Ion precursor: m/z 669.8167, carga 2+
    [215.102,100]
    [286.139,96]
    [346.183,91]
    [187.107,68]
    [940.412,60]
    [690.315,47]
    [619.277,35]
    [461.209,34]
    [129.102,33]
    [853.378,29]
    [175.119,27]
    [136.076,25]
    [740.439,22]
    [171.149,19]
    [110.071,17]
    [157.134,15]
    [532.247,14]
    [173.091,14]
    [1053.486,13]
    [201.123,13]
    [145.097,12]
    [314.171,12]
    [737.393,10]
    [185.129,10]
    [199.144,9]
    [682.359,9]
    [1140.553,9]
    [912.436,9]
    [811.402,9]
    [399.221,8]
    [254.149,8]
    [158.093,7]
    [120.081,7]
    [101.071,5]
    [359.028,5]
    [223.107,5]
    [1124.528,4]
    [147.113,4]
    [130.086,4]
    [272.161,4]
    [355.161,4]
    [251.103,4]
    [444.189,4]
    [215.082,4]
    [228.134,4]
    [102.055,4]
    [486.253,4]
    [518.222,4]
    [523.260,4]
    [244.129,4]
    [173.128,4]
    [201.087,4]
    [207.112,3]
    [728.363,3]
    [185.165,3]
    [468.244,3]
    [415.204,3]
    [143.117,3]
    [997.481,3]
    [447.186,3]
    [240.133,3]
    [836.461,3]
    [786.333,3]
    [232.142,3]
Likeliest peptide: DVALSYASAN(deam)GGGR (very high, 99%)
PTMs: deamidation on N10
Backbone bonds with an ion: 11 of 13
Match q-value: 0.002
Fragment ions: 136.08 -> imm. Y; 157.13 -> internal AL-28; 158.09 -> y1-17; 173.13 -> internal LS-28; 175.12 -> y1; 185.13 -> internal AL; 187.11 -> a2; 201.12 -> internal LS; 215.10 -> b2; 223.11 -> internal SY-28; 232.14 -> y2; 251.10 -> internal SY; 254.15 -> internal ALS-18; 272.16 -> internal ALS; 286.14 -> b3; 346.18 -> y4; 399.22 -> b4; 444.19 -> y5-17; 461.21 -> y5; 468.24 -> b5-18; 486.25 -> b5; 532.25 -> y6; 619.28 -> y7; 690.32 -> y8; 853.38 -> y9; 940.41 -> y10; 1053.49 -> y11; 1124.53 -> y12

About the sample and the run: The peptides come from proteins digested with trypsin. Data were collected on Q Exactive.